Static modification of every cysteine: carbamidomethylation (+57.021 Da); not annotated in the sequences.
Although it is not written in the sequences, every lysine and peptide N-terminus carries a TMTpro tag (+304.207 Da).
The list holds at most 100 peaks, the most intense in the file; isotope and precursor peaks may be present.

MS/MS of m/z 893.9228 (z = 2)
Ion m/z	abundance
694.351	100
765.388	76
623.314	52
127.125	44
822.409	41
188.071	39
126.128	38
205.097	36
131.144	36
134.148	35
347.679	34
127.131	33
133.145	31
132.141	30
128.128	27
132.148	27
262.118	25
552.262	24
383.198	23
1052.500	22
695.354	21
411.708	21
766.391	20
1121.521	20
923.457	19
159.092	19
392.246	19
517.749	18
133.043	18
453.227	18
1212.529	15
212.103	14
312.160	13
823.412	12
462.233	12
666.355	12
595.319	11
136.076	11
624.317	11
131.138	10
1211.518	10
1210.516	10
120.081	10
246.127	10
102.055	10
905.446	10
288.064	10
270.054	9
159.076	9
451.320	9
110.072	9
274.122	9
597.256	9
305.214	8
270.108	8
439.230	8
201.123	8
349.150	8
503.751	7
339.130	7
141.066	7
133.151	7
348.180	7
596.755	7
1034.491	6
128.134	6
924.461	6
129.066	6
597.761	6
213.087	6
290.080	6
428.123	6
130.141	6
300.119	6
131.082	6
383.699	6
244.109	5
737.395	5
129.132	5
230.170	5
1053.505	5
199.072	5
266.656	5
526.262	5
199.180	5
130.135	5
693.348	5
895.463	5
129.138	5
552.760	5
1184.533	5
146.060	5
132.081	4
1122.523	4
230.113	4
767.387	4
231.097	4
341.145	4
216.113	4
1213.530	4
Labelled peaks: y1 +W 205.097; y2 +G 262.118; y3 +S 349.150; y4 +I 462.233; b1 +S 392.246; b3 +CA 623.314; b4 +A 694.351; b5 +A 765.388; b6 +G 822.409; b7 +T 923.457; b8 +E 1052.500; b9 +C 1212.529; y2-H2O 244.109; b7-H2O 905.446; b8-H2O 1034.491; a3 595.319; a4 666.355; a5 737.395; a7 895.463; a9 1184.533; AG internal 129.066; GT-CO internal 131.082; GT-H2O internal 141.066; GT internal 159.076; IS internal 201.123; AGT-H2O internal 212.103; TE-H2O internal 213.087; AGT internal 230.113; TE internal 231.097; CL-CO internal 246.127; CL internal 274.122; EC internal 290.080; immonium E 102.055; immonium C(cam) 133.043; immonium W 159.092; whole tag 305.214; reporter ion 126.128; reporter ion 127.125; reporter ion 127.131; reporter ion 128.128; reporter ion 128.134; reporter ion 129.132; reporter ion 129.138; reporter ion 130.135; reporter ion 130.141; reporter ion 131.138; reporter ion 131.144; reporter ion 132.141; reporter ion 132.148; reporter ion 133.145; reporter ion 133.151; reporter ion 134.148; b3 isotope 624.317; b4 isotope 695.354; b5 isotope 766.391; b5 2nd isotope 767.387; b6 isotope 823.412; b7 isotope 924.461; b8 isotope 1053.505; b9 isotope 1213.530
Candidate: SCAAAGTECLISGW, probability 0.99
Modifications: only the fixed ones; Theoretical neutral mass: 1785.8350 Da; Precursor error: -2.2 ppm; Bonds covered: 12 of 13; From protein: Trypsin (P00761); Position in protein: 116-129; Measured neutral mass: 1785.831 Da; Order not fixed by the main ion series: C2-A3

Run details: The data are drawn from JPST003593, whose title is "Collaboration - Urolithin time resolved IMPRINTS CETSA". The sample was taken from Homo sapiens. Recorded for this sample: strain: HEK293; material: cells; fraction: 8. Enzyme: trypsin. Fragmentation: HCD; instrument: Q Exactive.